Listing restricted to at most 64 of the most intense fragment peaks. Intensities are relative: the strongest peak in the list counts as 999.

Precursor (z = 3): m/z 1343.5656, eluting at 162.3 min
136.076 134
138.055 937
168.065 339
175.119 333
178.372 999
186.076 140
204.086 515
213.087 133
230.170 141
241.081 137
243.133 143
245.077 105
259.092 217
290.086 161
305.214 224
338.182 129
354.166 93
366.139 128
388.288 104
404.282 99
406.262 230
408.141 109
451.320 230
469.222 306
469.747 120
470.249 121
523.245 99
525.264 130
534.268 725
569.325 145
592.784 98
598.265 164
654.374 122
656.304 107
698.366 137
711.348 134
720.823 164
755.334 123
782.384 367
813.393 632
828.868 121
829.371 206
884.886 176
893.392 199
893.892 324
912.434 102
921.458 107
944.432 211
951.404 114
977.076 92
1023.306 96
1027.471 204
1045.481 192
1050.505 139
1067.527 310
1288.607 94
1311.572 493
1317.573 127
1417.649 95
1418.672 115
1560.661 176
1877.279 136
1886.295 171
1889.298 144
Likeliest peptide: [TMTpro]-TYEDMTLEELEENEDEFS[Phospho]EEDERAIEMYR, confident, 99%
Modifications: a TMTpro tag on the N-terminus and phosphorylation on S18
Monoisotopic mass: 4027.6713 Da
Mass error: +0.9 ppm
Intensity explained: 53%
Species: Mus musculus
Residues the ladder does not order: L7-S18, E20-D21
Ion assignments:
* 136.08 = imm(Y)
* 175.12 = y1
* 241.08 = int. EE-H2O
* 243.13 = int. LE
* 245.08 = int. ED
* 259.09 = int. EE
* 305.21 = tag ion
* 338.18 = y2
* 406.26 = b1
* 408.14 = int. YED
* 469.22 = y3
* 469.75 = y7^2
* 470.25 = y7^2 13C
* 525.26 = y8-H2O^2
* 534.27 = y8^2
* 569.33 = b2
* 598.27 = y4
* 656.30 = y10^2
* 698.37 = b3
* 711.35 = y5
* 720.82 = y11^2
* 755.33 = y12-H3PO4^2
* 782.38 = y6
* 813.39 = b4
* 828.87 = y13-H3PO4^2
* 829.37 = y13-H3PO4^2 13C
* 893.39 = y14-H3PO4^2
* 893.89 = y14-H3PO4^2 13C
* 921.46 = y7-NH3
* 944.43 = b5
* 1027.47 = b6-H2O
* 1045.48 = b6
* 1050.51 = y8-NH3
* 1067.53 = y8

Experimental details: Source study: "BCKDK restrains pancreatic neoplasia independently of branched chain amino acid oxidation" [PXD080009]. The sample derives from Mus musculus. Recorded for this sample: material: pancreas tissue; extract: phosphopeptide enrichment (Fe-NTA). enzyme=trypsin. Fragment spectra were generated by HCD and measured on Orbitrap Fusion Lumos.